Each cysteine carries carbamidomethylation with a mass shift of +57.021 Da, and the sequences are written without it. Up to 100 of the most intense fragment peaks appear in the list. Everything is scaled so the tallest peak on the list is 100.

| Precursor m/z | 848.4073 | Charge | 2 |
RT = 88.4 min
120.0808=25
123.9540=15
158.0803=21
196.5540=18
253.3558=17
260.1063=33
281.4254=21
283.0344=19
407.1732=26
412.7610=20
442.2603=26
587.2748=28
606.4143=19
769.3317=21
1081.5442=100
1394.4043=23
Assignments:
ion	m/z
y11	1081.5442
b2 +VC	260.1063
b3 +F	407.1732
F immonium	120.0808
Top hit: VCFAHGGGSFPFTVGR (toss-up, 60%)

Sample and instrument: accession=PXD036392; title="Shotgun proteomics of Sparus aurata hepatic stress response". The analysed material came from Sparus aurata. Sample details: material: liver; trial: net handling; time: 45 days. The peptides come from proteins digested with trypsin. MS used: Q Exactive.